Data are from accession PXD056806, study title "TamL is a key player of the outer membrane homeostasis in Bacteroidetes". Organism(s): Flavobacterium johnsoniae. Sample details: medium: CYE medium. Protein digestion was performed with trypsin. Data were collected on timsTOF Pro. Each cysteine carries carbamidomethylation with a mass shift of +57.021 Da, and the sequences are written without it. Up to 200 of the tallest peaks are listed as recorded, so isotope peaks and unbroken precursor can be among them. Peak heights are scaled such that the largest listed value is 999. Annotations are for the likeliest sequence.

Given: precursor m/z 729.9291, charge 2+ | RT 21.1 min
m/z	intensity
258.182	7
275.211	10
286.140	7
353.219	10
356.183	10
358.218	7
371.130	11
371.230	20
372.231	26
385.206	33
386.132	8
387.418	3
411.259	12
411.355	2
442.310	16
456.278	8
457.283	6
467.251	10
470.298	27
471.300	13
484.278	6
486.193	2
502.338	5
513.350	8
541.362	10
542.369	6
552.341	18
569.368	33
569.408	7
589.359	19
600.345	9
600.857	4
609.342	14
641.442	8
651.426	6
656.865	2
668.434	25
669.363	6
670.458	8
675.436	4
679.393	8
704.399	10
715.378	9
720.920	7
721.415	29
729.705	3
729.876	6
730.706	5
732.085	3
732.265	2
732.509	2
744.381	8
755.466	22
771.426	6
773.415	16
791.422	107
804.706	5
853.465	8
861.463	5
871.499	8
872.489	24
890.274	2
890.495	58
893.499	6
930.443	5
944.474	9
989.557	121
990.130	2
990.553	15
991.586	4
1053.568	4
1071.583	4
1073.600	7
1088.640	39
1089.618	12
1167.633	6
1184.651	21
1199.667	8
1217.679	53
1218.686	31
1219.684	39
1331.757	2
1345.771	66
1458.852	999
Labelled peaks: y2 +KK (275.211), y4 +NL (502.338), y5 +S (589.359), y6 +D (704.399), y7 +S (791.422), y8 +V (890.495), y9 +V (989.557), y10 +V (1088.640), y11 +E (1217.679), y11 2+ (609.342), y12 +K (1345.771), b3 +LKE (371.230), b4 +V (470.298), b5 +V (569.368), b6 +V (668.434), b7 +S (755.466), b10 +DSN (1071.583), b11 +L (1184.651), y2-NH3 (258.182), y7-H2O (773.415), y8-H2O (872.489), y11-H2O (1199.667), y11-H2O 2+ (600.345), b3-H2O (353.219), b5-NH3 (552.341), b8-NH3 (853.465), b10-H2O (1053.568), b11-NH3 (1167.633), precursor-H2O 2+ (720.920), precursor-NH3 2+ (721.415), precursor (1458.852), b4 M+1 (471.300), y9 M+1 (990.553), y11 M+1 (1218.686), y11 M+2 (1219.684)
Sequence: LKEVVVSDSNLKK, 0.99
Precursor mass error: -1.2 ppm | Matched intensity: 84% | Bond coverage: 11 of 12 | Protein match: Iron complex outermembrane recepter protein (SAMN05444388_10372, A0A1M5KGD8) | Observed mass: 1457.844 Da